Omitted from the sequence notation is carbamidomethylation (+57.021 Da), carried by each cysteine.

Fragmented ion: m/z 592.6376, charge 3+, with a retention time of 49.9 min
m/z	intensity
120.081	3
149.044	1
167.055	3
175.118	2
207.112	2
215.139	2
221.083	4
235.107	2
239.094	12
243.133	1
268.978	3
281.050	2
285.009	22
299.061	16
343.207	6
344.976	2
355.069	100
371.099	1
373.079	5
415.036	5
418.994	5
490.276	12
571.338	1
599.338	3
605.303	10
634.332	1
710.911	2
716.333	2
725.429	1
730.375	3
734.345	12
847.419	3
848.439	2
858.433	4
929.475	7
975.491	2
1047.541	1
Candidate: KEDILMAGALEDFPAR
Certainty: 99%
Modifications: none
Precursor mass error: -0.8 ppm
Precursor neutral mass: 1774.891 Da
Identified fragments:
- 120.081: imm(F)
- 175.118: y1
- 343.207: y3
- 490.276: y4
- 599.338: b5
- 605.303: y5
- 716.333: y6-H2O
- 730.375: b6
- 734.345: y6
- 858.433: b8
- 929.475: b9
- 975.491: y9

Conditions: The material is from Homo sapiens. Tandem mass spectra were obtained by HCD.